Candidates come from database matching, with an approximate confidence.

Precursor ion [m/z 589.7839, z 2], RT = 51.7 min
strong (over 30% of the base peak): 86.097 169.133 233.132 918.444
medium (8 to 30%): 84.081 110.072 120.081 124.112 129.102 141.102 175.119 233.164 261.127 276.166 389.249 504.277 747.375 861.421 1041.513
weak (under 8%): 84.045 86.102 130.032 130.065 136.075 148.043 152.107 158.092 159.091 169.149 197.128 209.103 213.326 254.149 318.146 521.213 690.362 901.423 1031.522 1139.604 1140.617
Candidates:
1) M[Oxidation]IGNGWDLTR	99%
Mods: oxidation on M1
Calculated mass: 1177.5550 Da
Backbone bonds with an ion: 9 of 9
Protein match: Threonine--tRNA ligase (thrS, A0AAD3X8C7)
Observed mass: 1177.553 Da
Residues the ladder does not order: none
Peak labels: imm(L/I) 86.097, y1-17 158.092, imm(W) 159.091, y1 175.119, b2-64 197.128, a2 233.132, b3-64 254.149, b2 261.127, y2 276.166, b3 318.146, y3 389.249, y4 504.277, y5 690.362, y6 747.375, y7 861.421, y8-17 901.423, y8 918.444, y9 1031.522

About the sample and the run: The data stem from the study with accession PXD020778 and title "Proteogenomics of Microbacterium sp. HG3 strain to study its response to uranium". Sample organism: Microbacterium sp. The sample: strain: HG3. Peptides were produced with trypsin as the protease. The spectra were recorded on Q Exactive HF.